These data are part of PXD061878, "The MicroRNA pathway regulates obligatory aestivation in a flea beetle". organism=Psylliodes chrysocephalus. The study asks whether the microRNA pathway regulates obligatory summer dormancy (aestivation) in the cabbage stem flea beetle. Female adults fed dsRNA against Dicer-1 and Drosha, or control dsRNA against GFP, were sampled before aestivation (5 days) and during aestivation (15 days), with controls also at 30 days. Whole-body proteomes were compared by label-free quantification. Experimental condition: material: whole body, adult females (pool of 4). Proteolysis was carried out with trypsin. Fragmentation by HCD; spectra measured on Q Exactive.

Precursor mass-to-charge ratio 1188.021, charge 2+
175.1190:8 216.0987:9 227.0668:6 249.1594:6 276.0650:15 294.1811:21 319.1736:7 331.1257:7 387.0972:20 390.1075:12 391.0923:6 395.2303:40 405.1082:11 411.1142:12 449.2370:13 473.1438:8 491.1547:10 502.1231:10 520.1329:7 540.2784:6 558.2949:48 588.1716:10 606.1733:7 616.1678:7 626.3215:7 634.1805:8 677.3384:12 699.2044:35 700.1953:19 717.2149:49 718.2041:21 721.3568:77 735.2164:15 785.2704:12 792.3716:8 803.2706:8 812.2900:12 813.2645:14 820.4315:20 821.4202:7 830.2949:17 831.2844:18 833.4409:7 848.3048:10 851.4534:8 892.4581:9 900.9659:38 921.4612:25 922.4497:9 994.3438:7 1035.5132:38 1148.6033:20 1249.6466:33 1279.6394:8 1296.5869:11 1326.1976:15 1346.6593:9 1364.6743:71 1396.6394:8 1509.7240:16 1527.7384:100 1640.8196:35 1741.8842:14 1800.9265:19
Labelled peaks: y2+ +FK = 294.1811, y3+ +T = 395.2303, y4+ +Y = 558.2949, y5+ +Y = 721.3568, y6+ +V = 820.4315, y7+ +T = 921.4612, y8+ +N = 1035.5132, y9+ +L = 1148.6033, y10+ +T = 1249.6466, y11+ +D = 1364.6743, y12+ +Y = 1527.7384, y13+ +L = 1640.8196, y14+ +T = 1741.8842, b3+ +EDC[+57.0215] = 405.1082, b4+ +D = 520.1329, b5+ +N = 634.1805, b6+ +T = 735.2164, b7+ +L = 848.3048, y4-H2O+ = 540.2784, y11-H2O+ = 1346.6593, y12-H2O+ = 1509.7240, b2-H2O+ = 227.0668, b3-H2O+ = 387.0972, b4-H2O+ = 502.1231, b5-H2O+ = 616.1678, b6-H2O+ = 717.2149, b6-NH3+ = 718.2041, b7-H2O+ = 830.2949, b7-NH3+ = 831.2844, b8-NH3+ = 994.3438, int(NT) = 216.0987, int(DC[+57.0215]) = 276.0650, int(DNT) = 331.1257, int(C[+57.0215]DN) = 390.1075, int(DC[+57.0215]D) = 391.0923, int(C[+57.0215]DNT) = 491.1547
Top hit: EDC[+57.0215]DNTLYDTLNTVYYTFK, high
PTMs: carbamidomethylation on C3 | Explained intensity: 71% | Bonds covered: 15 of 18 | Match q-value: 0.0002 | Protein match: Uncharacterized protein (PSYICH_LOCUS7784, A0A9P0GAI8) | Residues: 110-128 | Organism: Psylliodes chrysocephalus